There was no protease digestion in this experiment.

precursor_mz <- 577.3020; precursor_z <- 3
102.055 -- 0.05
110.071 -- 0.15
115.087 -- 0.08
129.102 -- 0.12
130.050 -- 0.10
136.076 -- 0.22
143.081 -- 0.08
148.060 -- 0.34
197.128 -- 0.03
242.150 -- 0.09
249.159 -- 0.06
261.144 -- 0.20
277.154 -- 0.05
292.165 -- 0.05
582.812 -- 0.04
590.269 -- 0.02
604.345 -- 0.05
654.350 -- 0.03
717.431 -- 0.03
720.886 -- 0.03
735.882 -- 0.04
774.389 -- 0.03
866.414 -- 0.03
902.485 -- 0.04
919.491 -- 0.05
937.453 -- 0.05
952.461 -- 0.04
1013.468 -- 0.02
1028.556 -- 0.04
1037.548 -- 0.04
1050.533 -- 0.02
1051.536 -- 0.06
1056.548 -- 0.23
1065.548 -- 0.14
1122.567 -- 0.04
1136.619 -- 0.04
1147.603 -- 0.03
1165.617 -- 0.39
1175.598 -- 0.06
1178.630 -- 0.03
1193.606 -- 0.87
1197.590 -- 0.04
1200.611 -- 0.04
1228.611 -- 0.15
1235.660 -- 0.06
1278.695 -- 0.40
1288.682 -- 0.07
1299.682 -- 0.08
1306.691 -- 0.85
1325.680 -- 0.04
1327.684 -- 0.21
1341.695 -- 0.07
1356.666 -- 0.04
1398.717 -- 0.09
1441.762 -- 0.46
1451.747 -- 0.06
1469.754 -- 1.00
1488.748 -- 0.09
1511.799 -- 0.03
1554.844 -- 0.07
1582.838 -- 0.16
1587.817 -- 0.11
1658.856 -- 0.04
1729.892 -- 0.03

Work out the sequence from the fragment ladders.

The 3+ precursor ion, m/z 577.3020, has neutral mass 1728.884 Da.

The y series goes from the C-terminus, and its starting value is water plus a proton (19.018):
y1 148.060: +129.042 = E
y2 261.144: +113.084 = L/I
y 1013.468: +752.324 = an unread stretch
y 1197.590: +184.122 = possibly A + L/I (order not shown)
y 1325.680: +128.090 = K
y 1488.748: +163.068 = Y
y 1587.817: +99.069 = V
y 1658.856: +71.039 = A
Delta (MH+ - last y): 71.04 = A

The b-ion series, read from the N-terminus, with a start of 1.007 (one proton):
b2 143.081: +142.074 = tentatively A + A
b3 242.150: +99.069 = V
b 604.345: +362.195 = an unread stretch
b 717.431: +113.086 = L/I
b 919.491: +202.060 = possibly A + M, or C + V, or D + S (order not shown)
b 1056.548: +137.057 = H
b 1193.606: +137.058 = H
b 1306.691: +113.085 = L/I
b 1469.754: +163.063 = Y
b 1582.838: +113.084 = L/I
Remainder from the last b ion to MH+ minus water: 129.04 = E

Across the two ladders, b 604.345 to the complement of y 1197.590: 71.04 = A

Reading, N- to C-terminus: AAVYKAL<gap 202.060>HHLYLE (unresolved stretches are given as masses). Leu and Ile weigh the same, so both are written L.

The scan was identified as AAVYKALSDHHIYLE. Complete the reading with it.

SD accounts for the 202.060 gap (calc. 202.059).
The whole peptide comes to 1728.884 Da, against 1728.884 measured.

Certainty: confident
Labelled peaks:
102.055	immonium E
110.071	immonium H
115.087	a2
130.050	y1-18
136.076	immonium Y
143.081	b2
148.060	y1
242.150	b3
249.159	int IY-28
261.144	y2
277.154	int IY
292.165	int YK
604.345	b6
717.431	b7
919.491	b9
1013.468	y8
1028.556	a10
1056.548	b10
1165.617	a11
1175.598	b11-18
1193.606	b11
1197.590	y10
1278.695	a12
1288.682	b12-18
1306.691	b12
1325.680	y11
1441.762	a13
1451.747	b13-18
1469.754	b13
1488.748	y12
1554.844	a14
1582.838	b14
1587.817	y13
1658.856	y14
1729.892	parent